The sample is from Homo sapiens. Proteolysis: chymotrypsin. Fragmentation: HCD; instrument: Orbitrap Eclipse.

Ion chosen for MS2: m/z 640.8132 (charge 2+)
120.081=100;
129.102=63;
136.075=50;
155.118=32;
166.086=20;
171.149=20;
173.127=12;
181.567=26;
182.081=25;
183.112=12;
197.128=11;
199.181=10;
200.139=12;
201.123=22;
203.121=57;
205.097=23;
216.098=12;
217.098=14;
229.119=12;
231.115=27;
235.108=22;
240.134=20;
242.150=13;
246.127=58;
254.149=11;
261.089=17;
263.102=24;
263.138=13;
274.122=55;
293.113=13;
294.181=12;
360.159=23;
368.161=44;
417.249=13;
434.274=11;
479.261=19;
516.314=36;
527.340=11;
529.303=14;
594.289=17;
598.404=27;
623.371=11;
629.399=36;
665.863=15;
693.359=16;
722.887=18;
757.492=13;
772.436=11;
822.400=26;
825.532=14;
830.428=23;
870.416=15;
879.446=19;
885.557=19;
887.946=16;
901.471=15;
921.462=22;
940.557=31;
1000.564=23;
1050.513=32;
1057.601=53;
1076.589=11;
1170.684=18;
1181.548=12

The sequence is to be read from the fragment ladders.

Precursor (2+) at m/z 640.8132: neutral mass 1279.612 Da.

y series, C-terminal residue first, counted from water plus a proton (19.018):
y1 166.086: +147.068 = F
y2 294.181: +128.095 = K
y4 479.261: +185.080 = a gap that may be A + N, or G + Q (this step gives no order)
y5 594.289: +115.028 = D
y6 693.359: +99.070 = V
y7 822.400: +129.041 = E
y8 921.462: +99.062 = V
y9 1050.513: +129.051 = E
y10 1181.548: +131.035 = M
Step from the last y ion to MH+: 99.07 = V

Starting from a proton (1.007), the b series reads from the N-terminus:
b2 231.115: +230.108 = a gap that may be E + T, or M + V (this step gives no order)
b3 360.159: +129.044 = E

Result: VMEVEVD{185.080}KF, incomplete where a mass is shown.

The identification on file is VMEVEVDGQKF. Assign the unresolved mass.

Gap 185.080 -> GQ (185.080)
Its calculated mass is 1279.612 Da, and the precursor gives 1279.612.

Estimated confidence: secure, 99%
Peak labels: 120.081 [Imm-F] | 166.086 [y1] | 203.121 [a2] | 231.115 [b2] | 294.181 [y2] | 360.159 [b3] | 479.261 [y4] | 594.289 [y5] | 693.359 [y6] | 822.400 [y7] | 921.462 [y8] | 1050.513 [y9] | 1181.548 [y10]
Likely co-fragmented peptide: FDTNNC(cam)LGDQKLVERL [z=3] - 263.102 [b2] | 417.249 [y3] | 516.314 [y4] | 629.399 [y5] | 757.492 [y6] | 885.557 [y7] | 1057.601 [y9] | 1170.684 [y10]